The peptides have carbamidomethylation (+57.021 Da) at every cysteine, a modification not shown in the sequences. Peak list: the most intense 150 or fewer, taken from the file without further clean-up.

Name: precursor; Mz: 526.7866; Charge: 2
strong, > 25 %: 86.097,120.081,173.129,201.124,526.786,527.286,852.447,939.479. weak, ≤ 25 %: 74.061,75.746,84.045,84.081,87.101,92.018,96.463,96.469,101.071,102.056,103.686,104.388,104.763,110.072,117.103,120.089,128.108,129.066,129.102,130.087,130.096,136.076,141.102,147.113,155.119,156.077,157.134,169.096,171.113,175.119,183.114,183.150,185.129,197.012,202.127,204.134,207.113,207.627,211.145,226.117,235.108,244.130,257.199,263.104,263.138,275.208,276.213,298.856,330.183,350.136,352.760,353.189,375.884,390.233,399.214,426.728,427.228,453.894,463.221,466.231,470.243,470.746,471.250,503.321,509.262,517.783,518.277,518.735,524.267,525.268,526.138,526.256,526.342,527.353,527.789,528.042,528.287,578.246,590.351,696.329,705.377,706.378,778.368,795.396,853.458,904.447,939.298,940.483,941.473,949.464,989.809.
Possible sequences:
* LSFDSIDKK (confidence 0.99)
Modifications: none
Elemental formula: C47H77N11O16
Matched intensity: 81%
Bond coverage: 8 of 8
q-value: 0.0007
Assigned peaks: {"147.11": "y(1)", "275.21": "y(2)", "390.23": "y(3)", "503.32": "y(4)", "590.35": "y(5)", "705.38": "y(6)", "353.19": "y(6)(2+)", "852.45": "y(7)", "426.73": "y(7)(2+)", "939.48": "y(8)", "470.24": "y(8)(2+)", "201.12": "b(2)", "463.22": "b(4)", "778.37": "b(7)", "129.10": "y(1)-18", "130.09": "y(1)-17", "257.20": "y(2)-18", "183.11": "b(2)-18", "330.18": "b(3)-18", "173.13": "a(2)", "517.78": "prec-18(2+)", "518.28": "prec-17(2+)", "526.79": "prec(2+)", "207.11": "internal SF-28", "235.11": "internal SF", "244.13": "internal DK", "263.10": "internal FD", "350.14": "internal SFD", "84.08": "imm(K-17)", "86.10": "imm(L/I)", "120.08": "imm(F)", "87.10": "imm(L/I) 13C", "202.13": "b(2) 13C", "276.21": "y(2) 13C", "427.23": "y(7)(2+) 13C", "470.75": "y(8)(2+) 13C", "471.25": "y(8)(2+) 13C2", "527.29": "prec(2+) 13C", "527.79": "prec(2+) 13C2", "528.29": "prec(2+) 13C3", "706.38": "y(6) 13C", "853.46": "y(7) 13C", "940.48": "y(8) 13C"}

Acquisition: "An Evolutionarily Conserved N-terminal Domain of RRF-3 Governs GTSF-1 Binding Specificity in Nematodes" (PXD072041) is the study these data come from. Species in the dataset: Caenorhabditis briggsae and Pristionchus pacificus. The sample: material: whole animals (gravid adults); genotype: wild type; treatment: IgG control (rabbit IgG); time: adult; extract: immunoprecipitation. For digestion, trypsin was used. The mass spectrometer used was Q Exactive Plus, with HCD as the fragmentation method.